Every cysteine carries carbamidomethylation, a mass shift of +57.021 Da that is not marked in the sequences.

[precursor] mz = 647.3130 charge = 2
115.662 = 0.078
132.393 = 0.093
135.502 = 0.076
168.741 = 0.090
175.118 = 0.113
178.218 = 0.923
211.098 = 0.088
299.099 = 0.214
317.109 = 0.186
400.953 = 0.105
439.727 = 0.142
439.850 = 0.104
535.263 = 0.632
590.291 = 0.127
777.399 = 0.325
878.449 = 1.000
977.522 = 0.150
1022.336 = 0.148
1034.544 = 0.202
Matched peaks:
  175.118 y1 +R
  535.263 y4 +SSW
  777.399 y5 +K(gg)
  878.449 y6 +T
  439.727 y6^2+
  977.522 y7 +V
  1034.544 y8 +G
  317.109 b4
  299.099 b4-H2O
Shortlist:
* DGSGVTK(gg)SSWR | 99%
Modified residues: a diglycine remnant of ubiquitin on K7 | Elemental formula: C53H84N18O20 | From protein: DNA replication licensing factor MCM6 (MCM6, Q14566) | Residues: 605-615 | Measured neutral mass: 1292.611 Da | Residues the ladder does not order: D1-S3, S8-W10

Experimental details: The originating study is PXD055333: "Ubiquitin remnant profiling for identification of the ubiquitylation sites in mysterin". The origin of the sample is Homo sapiens. Enzyme: trypsin. Which instrument and fragmentation? Orbitrap Fusion Lumos and HCD.